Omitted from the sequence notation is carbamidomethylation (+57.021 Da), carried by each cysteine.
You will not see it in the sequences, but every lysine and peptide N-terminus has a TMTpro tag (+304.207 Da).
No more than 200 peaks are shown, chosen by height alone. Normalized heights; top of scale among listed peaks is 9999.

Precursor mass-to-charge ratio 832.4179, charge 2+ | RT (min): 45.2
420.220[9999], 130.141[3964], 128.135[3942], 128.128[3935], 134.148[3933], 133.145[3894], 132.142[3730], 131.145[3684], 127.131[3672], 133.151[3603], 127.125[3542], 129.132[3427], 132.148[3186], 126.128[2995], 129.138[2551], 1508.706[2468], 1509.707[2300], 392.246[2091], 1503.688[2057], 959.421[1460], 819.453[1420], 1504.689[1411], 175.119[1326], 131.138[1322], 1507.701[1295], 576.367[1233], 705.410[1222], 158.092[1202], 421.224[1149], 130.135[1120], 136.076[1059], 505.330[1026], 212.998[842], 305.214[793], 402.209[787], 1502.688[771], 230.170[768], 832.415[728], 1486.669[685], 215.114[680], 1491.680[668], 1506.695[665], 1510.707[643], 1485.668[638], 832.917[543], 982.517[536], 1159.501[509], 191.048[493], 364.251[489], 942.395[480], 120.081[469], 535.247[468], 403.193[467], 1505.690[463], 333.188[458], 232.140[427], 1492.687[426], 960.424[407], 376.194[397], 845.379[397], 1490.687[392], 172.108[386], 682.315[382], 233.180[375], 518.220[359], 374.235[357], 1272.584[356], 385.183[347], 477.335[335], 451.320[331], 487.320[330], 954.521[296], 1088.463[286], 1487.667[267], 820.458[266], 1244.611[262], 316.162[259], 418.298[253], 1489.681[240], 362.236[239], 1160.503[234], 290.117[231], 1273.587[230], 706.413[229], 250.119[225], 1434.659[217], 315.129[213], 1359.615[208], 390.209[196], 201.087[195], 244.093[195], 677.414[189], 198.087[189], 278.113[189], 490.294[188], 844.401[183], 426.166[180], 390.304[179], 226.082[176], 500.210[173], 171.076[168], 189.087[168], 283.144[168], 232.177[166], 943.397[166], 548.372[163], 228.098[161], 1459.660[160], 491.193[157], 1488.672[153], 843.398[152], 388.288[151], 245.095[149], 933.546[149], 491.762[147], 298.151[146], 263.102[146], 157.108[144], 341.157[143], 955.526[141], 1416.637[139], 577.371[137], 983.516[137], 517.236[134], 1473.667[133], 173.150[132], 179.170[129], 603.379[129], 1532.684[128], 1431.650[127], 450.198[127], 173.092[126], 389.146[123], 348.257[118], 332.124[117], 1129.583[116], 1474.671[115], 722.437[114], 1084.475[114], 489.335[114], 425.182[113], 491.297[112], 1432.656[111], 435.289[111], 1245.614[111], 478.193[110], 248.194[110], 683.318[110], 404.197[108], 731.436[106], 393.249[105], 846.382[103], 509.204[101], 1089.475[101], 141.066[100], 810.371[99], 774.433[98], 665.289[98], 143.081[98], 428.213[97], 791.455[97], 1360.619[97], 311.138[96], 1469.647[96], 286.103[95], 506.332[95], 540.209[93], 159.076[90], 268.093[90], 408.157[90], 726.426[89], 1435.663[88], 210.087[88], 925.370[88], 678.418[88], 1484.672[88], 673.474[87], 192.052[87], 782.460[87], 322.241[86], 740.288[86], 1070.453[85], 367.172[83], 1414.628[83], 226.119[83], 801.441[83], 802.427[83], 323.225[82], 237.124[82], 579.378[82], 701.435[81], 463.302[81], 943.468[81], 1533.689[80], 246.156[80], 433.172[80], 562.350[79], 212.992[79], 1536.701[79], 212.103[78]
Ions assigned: F immonium 120.081; tag reporter 126.128; tag reporter 127.125; tag reporter 127.131; tag reporter 128.128; tag reporter 128.135; tag reporter 129.132; tag reporter 129.138; tag reporter 130.135; tag reporter 130.141; tag reporter 131.138; tag reporter 131.145; tag reporter 132.142; tag reporter 132.148; tag reporter 133.145; tag reporter 133.151; tag reporter 134.148; Y immonium 136.076; internal-TG-H2O 141.066; y1-H2O 157.108; y1-NH3 158.092; internal-TG 159.076; internal-ST-H2O 171.076; internal-AE-CO 173.092; y1 175.119; internal-ST 189.087; internal-AE 201.087; y2-NH3 215.114; internal-EN-H2O 226.082; y2 232.140; internal-EN 244.093; internal-NY-CO 250.119; internal-FD 263.102; internal-NY 278.113; internal-YF-CO 283.144; cleaved tag 305.214; internal-YF 311.138; internal-AEN 315.129; y3-NH3 316.162; y3 333.188; a1 364.251; b1 392.246; b1 iso1 393.249; y4-H2O 402.209; y4-NH3 403.193; y4-NH3 iso1 404.197; y4 420.220; y4 iso1 421.224; internal-NYF 425.182; internal-YFD 426.166; internal-LAEN 428.213; a2 477.335; internal-AENY 478.193; b2-H2O 487.320; b2 505.330; b2 iso1 506.332; y5-H2O 517.236; y5-NH3 518.220; y5 535.247; internal-NYFD 540.209; a3 548.372; b3 576.367; b3 iso1 577.371; y6-NH3 665.289; a4 677.414; a4 iso1 678.418; y6 682.315; y6 iso1 683.318; b4 705.410; b4 iso1 706.413; a5 791.455; b5-H2O 801.441; b5-NH3 802.427; b5 819.453; b5 iso1 820.458; parent^2 832.415; parent^2 iso1 832.917; y7 845.379; y7 iso1 846.382; y8-NH3 942.395; y8-NH3 iso1 943.397; a6 954.521; a6 iso1 955.526; y8 959.421; y8 iso1 960.424; b6 982.517; b6 iso1 983.516; y9-H2O 1070.453; y9 1088.463; y9 iso1 1089.475; b7 1129.583; y10 1159.501; y10 iso1 1160.503; b8 1244.611; b8 iso1 1245.614; y11 1272.584; y11 iso1 1273.587
Putative IDs:
1. SLAENYFDSTGR, probability 99%
Formula: C66[13C]7H111N17[15N]2O25; Precursor mass error: +2.3 ppm; From protein: Glutathione S-transferase LANCL1 (Lancl1, Q9QX69); Organism: Rattus norvegicus; Precursor neutral mass: 1662.821 Da; Residues whose order the peaks leave open: none

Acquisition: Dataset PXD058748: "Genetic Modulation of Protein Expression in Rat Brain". The sample originates from Rattus norvegicus. Conditions of this sample: material: whole brain. Protease used: trypsin. How were the spectra acquired? On Orbitrap Fusion, using HCD.